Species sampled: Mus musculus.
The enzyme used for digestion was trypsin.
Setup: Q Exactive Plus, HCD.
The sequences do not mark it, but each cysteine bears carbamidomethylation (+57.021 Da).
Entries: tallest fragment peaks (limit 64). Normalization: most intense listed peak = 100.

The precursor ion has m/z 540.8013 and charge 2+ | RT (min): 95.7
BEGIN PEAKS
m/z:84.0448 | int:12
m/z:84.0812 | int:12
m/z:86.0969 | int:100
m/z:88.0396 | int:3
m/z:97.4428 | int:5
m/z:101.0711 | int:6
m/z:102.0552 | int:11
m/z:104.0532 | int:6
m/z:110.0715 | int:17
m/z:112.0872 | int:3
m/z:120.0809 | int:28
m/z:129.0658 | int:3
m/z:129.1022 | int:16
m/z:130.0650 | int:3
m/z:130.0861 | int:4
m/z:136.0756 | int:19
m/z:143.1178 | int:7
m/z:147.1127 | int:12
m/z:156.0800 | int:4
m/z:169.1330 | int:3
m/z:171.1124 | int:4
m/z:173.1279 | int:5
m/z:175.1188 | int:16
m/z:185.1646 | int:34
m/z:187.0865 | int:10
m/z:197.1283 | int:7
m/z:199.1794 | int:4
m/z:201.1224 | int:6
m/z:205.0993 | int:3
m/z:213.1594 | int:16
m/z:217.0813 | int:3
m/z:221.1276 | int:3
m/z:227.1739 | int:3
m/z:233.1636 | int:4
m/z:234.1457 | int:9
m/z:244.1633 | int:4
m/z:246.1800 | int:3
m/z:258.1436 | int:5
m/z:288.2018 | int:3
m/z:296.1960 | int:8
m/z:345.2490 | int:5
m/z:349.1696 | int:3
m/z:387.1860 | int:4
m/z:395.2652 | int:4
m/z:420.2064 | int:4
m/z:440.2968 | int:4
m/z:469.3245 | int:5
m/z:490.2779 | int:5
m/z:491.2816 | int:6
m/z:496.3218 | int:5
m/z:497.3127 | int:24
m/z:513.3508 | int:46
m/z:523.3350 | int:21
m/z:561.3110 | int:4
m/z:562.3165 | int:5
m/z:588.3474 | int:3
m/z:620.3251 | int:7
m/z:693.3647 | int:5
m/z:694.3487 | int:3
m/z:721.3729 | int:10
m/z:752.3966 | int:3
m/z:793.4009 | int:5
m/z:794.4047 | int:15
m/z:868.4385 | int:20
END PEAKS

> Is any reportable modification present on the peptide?
No, there is none to report.

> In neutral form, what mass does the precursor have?
M = (m/z − 1.00728) × 2 = 1079.588 Da.

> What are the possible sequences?
1. VLFTSLADSK 0.99

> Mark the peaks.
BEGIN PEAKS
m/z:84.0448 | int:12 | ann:unknown
m/z:84.0812 | int:12 | ann:immonium K-NH3
m/z:86.0969 | int:100 | ann:immonium L/I
m/z:88.0396 | int:3 | ann:immonium D
m/z:97.4428 | int:5 | ann:unknown
m/z:101.0711 | int:6 | ann:unknown
m/z:102.0552 | int:11 | ann:unknown
m/z:104.0532 | int:6 | ann:unknown
m/z:110.0715 | int:17 | ann:unknown
m/z:112.0872 | int:3 | ann:unknown
m/z:120.0809 | int:28 | ann:immonium F
m/z:129.0658 | int:3 | ann:unknown
m/z:129.1022 | int:16 | ann:y1-H2O
m/z:130.0650 | int:3 | ann:unknown
m/z:130.0861 | int:4 | ann:y1-NH3
m/z:136.0756 | int:19 | ann:unknown
m/z:143.1178 | int:7 | ann:unknown
m/z:147.1127 | int:12 | ann:y1
m/z:156.0800 | int:4 | ann:unknown
m/z:169.1330 | int:3 | ann:unknown
m/z:171.1124 | int:4 | ann:unknown
m/z:173.1279 | int:5 | ann:unknown
m/z:175.1188 | int:16 | ann:unknown
m/z:185.1646 | int:34 | ann:a2
m/z:187.0865 | int:10 | ann:unknown
m/z:197.1283 | int:7 | ann:unknown
m/z:199.1794 | int:4 | ann:unknown
m/z:201.1224 | int:6 | ann:unknown
m/z:205.0993 | int:3 | ann:unknown
m/z:213.1594 | int:16 | ann:b2
m/z:217.0813 | int:3 | ann:unknown
m/z:221.1276 | int:3 | ann:unknown
m/z:227.1739 | int:3 | ann:unknown
m/z:233.1636 | int:4 | ann:unknown
m/z:234.1457 | int:9 | ann:y2
m/z:244.1633 | int:4 | ann:unknown
m/z:246.1800 | int:3 | ann:unknown
m/z:258.1436 | int:5 | ann:y5-H2O++
m/z:288.2018 | int:3 | ann:unknown
m/z:296.1960 | int:8 | ann:unknown
m/z:345.2490 | int:5 | ann:unknown
m/z:349.1696 | int:3 | ann:y3
m/z:387.1860 | int:4 | ann:unknown
m/z:395.2652 | int:4 | ann:unknown
m/z:420.2064 | int:4 | ann:y4
m/z:440.2968 | int:4 | ann:unknown
m/z:469.3245 | int:5 | ann:unknown
m/z:490.2779 | int:5 | ann:unknown
m/z:491.2816 | int:6 | ann:unknown
m/z:496.3218 | int:5 | ann:unknown
m/z:497.3127 | int:24 | ann:unknown
m/z:513.3508 | int:46 | ann:unknown
m/z:523.3350 | int:21 | ann:unknown
m/z:561.3110 | int:4 | ann:unknown
m/z:562.3165 | int:5 | ann:unknown
m/z:588.3474 | int:3 | ann:unknown
m/z:620.3251 | int:7 | ann:y6
m/z:693.3647 | int:5 | ann:unknown
m/z:694.3487 | int:3 | ann:unknown
m/z:721.3729 | int:10 | ann:y7
m/z:752.3966 | int:3 | ann:unknown
m/z:793.4009 | int:5 | ann:unknown
m/z:794.4047 | int:15 | ann:unknown
m/z:868.4385 | int:20 | ann:y8
END PEAKS
Looks chimeric with: DGITMAPAFR, 2+, precursor 539.77. Ions: y1 175.1188, b4 387.1860, y4 490.2779, y5 561.3110, y7 793.4009